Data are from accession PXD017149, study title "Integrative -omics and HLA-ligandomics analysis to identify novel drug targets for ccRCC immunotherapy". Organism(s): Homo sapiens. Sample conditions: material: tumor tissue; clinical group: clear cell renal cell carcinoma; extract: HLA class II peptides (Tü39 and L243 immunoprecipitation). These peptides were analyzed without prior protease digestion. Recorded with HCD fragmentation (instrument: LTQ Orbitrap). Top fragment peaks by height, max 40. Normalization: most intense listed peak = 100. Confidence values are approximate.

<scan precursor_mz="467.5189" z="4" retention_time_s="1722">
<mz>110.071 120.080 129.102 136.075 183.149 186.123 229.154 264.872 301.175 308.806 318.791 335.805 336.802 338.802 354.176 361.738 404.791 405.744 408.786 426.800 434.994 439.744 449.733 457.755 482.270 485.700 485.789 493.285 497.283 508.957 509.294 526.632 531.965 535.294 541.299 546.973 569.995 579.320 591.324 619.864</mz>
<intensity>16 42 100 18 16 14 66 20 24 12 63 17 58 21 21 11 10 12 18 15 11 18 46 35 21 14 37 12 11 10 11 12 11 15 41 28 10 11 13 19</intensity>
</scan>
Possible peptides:
1. (-17.03)-QGKGKFAIRPDKKSNPI - high, 90%
Error: -0.6 ppm; Matched intensity: 31%; From protein: NADH-cytochrome b5 reductase 3 (CYB5R3, P00387); Residues: 152-168; Taxon: Homo sapiens; Measured neutral mass: 1866.046 Da; Residues whose order the peaks leave open: Q1-G4, A7-D11, K12-S14
Peak identities: Imm-F at 120.080 | y2+ at 229.154 | b4+ at 354.176 | b5+ at 482.270 | internal RPDK at 497.283 | b14+++ at 508.957 | b14+++ isotope at 509.294 | y5-NH3+ at 541.299 | b15+++ at 546.973 | b16+++ at 579.320 | b11++ at 591.324 | y11++ at 619.864